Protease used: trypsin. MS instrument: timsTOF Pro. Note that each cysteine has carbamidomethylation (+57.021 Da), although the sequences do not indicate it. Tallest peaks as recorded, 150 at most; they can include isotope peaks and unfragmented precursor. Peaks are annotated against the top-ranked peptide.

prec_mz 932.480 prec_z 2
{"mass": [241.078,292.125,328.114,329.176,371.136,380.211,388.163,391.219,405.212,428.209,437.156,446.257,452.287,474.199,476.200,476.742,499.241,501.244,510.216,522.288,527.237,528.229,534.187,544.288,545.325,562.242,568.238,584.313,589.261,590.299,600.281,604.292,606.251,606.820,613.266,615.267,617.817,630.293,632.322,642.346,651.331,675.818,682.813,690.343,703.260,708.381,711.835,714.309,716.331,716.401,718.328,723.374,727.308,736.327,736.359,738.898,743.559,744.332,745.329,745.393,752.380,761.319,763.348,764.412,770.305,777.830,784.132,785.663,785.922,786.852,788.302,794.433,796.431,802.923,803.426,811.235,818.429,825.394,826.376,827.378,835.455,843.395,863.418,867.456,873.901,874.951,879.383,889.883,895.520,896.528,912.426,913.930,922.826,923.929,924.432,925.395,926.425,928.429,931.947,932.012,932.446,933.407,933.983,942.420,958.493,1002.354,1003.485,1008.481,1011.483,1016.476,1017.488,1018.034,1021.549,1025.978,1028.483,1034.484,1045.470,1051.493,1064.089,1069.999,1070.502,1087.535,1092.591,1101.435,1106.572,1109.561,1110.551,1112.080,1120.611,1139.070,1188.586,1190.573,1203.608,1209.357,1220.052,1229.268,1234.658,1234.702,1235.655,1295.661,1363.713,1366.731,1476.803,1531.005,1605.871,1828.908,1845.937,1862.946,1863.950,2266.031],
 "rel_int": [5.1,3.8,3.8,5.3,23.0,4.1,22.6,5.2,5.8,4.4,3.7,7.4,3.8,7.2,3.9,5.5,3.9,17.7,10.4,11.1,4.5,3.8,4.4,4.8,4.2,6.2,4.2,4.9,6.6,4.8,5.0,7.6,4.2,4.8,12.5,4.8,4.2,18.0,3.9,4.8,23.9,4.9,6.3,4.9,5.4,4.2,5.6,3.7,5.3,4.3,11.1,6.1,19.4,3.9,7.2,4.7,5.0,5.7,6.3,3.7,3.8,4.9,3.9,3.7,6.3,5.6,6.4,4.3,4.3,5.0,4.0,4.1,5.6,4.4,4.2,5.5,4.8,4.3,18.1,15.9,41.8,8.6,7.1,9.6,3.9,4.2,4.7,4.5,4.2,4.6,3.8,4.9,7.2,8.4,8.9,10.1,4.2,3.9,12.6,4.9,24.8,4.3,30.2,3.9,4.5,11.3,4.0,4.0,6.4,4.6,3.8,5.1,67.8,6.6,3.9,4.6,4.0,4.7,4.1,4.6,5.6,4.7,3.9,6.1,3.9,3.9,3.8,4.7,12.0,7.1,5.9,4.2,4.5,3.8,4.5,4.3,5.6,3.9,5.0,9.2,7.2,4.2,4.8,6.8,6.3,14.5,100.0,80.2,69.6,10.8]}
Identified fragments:
522.288,y4
651.331,y5 +E
764.412,y6 +L
835.455,y7 +A
1021.549,y9 +SV
1120.611,y10 +V
1234.658,y11 +N
1363.713,y12 +E
1476.803,y13 +L
738.898,y13++
802.923,y14++ +Q
388.163,b3 +QMQ
501.244,b4 +L
630.293,b5 +E
744.332,b6 +N
843.395,b7 +V
818.429,y7-NH3
371.136,b3-NH3
613.266,b5-NH3
727.308,b6-NH3
825.394,b7-H2O
826.376,b7-NH3
912.426,b8-H2O
1011.483,b9-H2O
716.331,a6
1863.950,precursor
803.426,y14++ M+1
827.378,b7-NH3 M+1
1235.655,y11 M+1
Top candidate: QMQLENVSVALEFLDK
Posterior probability: 99%
Intensity explained: 34% | Bonds covered: 10 of 15 | Residues whose order the peaks leave open: Q1-M2, S8-V9, F13-K16